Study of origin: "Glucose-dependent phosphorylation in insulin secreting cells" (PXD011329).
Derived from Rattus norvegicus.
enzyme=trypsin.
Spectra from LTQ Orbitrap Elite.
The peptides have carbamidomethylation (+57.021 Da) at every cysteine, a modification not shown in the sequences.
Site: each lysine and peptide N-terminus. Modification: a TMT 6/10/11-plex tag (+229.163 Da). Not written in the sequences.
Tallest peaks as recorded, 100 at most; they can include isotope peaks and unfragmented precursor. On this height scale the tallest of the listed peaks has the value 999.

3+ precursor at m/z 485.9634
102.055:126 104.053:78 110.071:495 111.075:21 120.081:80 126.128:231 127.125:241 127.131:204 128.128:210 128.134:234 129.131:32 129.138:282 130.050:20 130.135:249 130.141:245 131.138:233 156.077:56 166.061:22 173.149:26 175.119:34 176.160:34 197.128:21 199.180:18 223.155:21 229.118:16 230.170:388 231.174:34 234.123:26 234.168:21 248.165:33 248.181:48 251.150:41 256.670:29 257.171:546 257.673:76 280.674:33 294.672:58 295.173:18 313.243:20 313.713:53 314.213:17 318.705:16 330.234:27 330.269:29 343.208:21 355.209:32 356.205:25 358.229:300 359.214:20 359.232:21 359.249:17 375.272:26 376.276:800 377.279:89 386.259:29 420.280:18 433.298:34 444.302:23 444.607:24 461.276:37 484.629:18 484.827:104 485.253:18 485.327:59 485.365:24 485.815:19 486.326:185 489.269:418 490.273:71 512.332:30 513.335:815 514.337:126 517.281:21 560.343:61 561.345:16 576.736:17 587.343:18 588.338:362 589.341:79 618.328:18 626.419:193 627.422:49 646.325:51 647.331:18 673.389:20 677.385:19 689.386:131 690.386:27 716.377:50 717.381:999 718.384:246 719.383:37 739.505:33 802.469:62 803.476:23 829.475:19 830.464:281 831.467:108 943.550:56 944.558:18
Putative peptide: QMVEILHK
Conf.: high
PTMs: only the fixed ones; Elemental formula: C60[13C]8H116N14[15N]2O16S; Matched intensity: 86%; Precursor neutral mass: 1454.868 Da; Residues the ladder does not order: none
Peaks accounted for: y1 at 376.276, y2 at 513.335, y2(2+) at 257.171, y3 at 626.419, y3(2+) at 313.713, y4 at 739.505, b1 at 358.229, b2 at 489.269, b3 at 588.338, b4 at 717.381, b5 at 830.464, b6 at 943.550, y1-NH3 at 359.249, a1 at 330.234, a2 at 461.276, a3 at 560.343, a4 at 689.386, a5 at 802.469, int(LH-CO) at 223.155, int(VE) at 229.118, int(LH) at 251.150, immonium E at 102.055, immonium M at 104.053, immonium H at 110.071, cleaved tag at 230.170, reporter ion at 126.128, reporter ion at 127.125, reporter ion at 127.131, reporter ion at 128.128, reporter ion at 128.134, reporter ion at 129.131, reporter ion at 129.138, reporter ion at 130.135, reporter ion at 130.141, reporter ion at 131.138, immonium H M+1 at 111.075, cleaved tag M+1 at 231.174, y2(2+) M+1 at 257.673, y3(2+) M+1 at 314.213, b1 M+1 at 359.232, y1 M+1 at 377.279, b2 M+1 at 490.273, y2 M+1 at 514.337, a3 M+1 at 561.345, b3 M+1 at 589.341, y3 M+1 at 627.422, a4 M+1 at 690.386, b4 M+1 at 718.384, b4 M+2 at 719.383, a5 M+1 at 803.476, b5 M+1 at 831.467, b6 M+1 at 944.558